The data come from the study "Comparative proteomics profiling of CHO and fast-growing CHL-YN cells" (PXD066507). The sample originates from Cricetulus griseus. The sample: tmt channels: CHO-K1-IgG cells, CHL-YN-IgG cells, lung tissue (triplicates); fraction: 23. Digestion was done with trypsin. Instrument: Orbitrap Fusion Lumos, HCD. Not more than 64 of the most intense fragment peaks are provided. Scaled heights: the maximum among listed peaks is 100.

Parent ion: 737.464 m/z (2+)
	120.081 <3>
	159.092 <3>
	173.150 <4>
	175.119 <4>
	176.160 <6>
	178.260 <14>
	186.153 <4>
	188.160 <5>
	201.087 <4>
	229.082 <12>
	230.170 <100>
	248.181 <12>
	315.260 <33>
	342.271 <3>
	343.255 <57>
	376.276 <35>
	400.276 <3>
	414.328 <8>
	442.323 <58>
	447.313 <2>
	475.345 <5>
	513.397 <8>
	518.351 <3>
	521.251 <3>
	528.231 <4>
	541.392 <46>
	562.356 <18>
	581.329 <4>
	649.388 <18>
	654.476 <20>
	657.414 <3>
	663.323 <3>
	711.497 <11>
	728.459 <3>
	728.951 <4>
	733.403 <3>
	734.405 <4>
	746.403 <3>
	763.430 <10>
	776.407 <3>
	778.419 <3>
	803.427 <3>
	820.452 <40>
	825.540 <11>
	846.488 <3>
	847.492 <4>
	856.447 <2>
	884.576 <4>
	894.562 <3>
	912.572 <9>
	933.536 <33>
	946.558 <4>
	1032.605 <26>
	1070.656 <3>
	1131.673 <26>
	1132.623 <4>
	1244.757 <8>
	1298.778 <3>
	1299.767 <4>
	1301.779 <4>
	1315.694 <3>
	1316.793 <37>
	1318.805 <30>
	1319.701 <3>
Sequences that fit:
#1 [TMT6plex]-IVVLGNSWK[TMT6plex] - 0.99
Molecular formula: C64[13C]8H118N14[15N]2O16; From protein: SEC14-like protein 3 (H671_1g2878, G3I146); Organism: Cricetulus griseus; Measured neutral mass: 1472.913 Da
Fragment annotation:
	120.081 <3> unknown
	159.092 <3> imm. W
	173.150 <4> unknown
	175.119 <4> unknown
	176.160 <6> unknown
	178.260 <14> unknown
	186.153 <4> unknown
	188.160 <5> unknown
	201.087 <4> unknown
	229.082 <12> unknown
	230.170 <100> tag ion
	248.181 <12> unknown
	315.260 <33> a1
	342.271 <3> unknown
	343.255 <57> b1
	376.276 <35> y1
	400.276 <3> unknown
	414.328 <8> a2
	442.323 <58> b2
	447.313 <2> unknown
	475.345 <5> unknown
	513.397 <8> a3
	518.351 <3> unknown
	521.251 <3> unknown
	528.231 <4> unknown
	541.392 <46> b3
	562.356 <18> y2
	581.329 <4> unknown
	649.388 <18> y3
	654.476 <20> b4
	657.414 <3> unknown
	663.323 <3> unknown
	711.497 <11> b5
	728.459 <3> parent-H2O^2
	728.951 <4> parent-NH3^2
	733.403 <3> unknown
	734.405 <4> unknown
	746.403 <3> y4-NH3
	763.430 <10> y4
	776.407 <3> unknown
	778.419 <3> unknown
	803.427 <3> y5-NH3
	820.452 <40> y5
	825.540 <11> b6
	846.488 <3> unknown
	847.492 <4> unknown
	856.447 <2> unknown
	884.576 <4> a7
	894.562 <3> b7-H2O
	912.572 <9> b7
	933.536 <33> y6
	946.558 <4> unknown
	1032.605 <26> y7
	1070.656 <3> unknown
	1131.673 <26> y8
	1132.623 <4> unknown
	1244.757 <8> unknown
	1298.778 <3> unknown
	1299.767 <4> unknown
	1301.779 <4> unknown
	1315.694 <3> unknown
	1316.793 <37> unknown
	1318.805 <30> unknown
	1319.701 <3> unknown